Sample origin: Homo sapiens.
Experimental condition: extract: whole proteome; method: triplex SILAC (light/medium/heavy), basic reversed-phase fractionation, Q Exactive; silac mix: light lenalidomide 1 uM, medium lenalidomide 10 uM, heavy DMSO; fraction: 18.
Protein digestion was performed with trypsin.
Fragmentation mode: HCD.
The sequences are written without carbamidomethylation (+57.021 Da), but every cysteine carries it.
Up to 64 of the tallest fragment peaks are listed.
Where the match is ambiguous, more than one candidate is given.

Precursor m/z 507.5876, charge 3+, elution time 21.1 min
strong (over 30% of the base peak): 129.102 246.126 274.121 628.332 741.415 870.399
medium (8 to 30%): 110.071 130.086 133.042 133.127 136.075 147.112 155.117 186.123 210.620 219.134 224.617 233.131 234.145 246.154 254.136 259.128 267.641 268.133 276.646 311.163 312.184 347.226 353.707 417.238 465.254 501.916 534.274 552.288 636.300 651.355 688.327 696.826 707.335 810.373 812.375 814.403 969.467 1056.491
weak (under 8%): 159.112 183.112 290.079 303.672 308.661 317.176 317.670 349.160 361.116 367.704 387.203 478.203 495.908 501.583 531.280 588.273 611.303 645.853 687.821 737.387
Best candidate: KAGAHSVYACELSK
Certainty: 0.99
Close rivals: n/a
PTMs: only the fixed ones | Chemical formula: C65H105N19O21S | Calculated mass: 1519.7453 Da | Mass error: -2.9 ppm | Bond coverage: 9 of 13 | Protein: Protein arginine N-methyltransferase 9 (PRMT9, Q6P2P2) | Protein positions: 197-210 | Species: Homo sapiens | Precursor neutral mass: 1519.741 Da
Ion assignments:
129.102: y1-H2O
870.399: y7
110.071: imm(H)
707.335: y6
136.075: imm(Y)
233.131: b5 2+
636.300: y5
696.826: y13 2+
268.133: b6-NH3 2+
133.042: imm(C(cam))
234.145: y2
147.112: y1
276.646: b6 2+
501.916: p-NH3 3+
267.641: b6-H2O 2+
1056.491: y9
552.288: b6
465.254: b5
969.467: y8
347.226: y3
688.327: b13 2+ iso1
130.086: y1-NH3
534.274: b6-H2O
651.355: b7
224.617: b5-NH3 2+
687.821: b13 2+
290.079: internal-CE
183.112: b2-NH3
588.273: y10-H2O 2+
361.116: internal-ACE
317.176: b7-H2O 2+
501.583: p-H2O 3+
317.670: b7-NH3 2+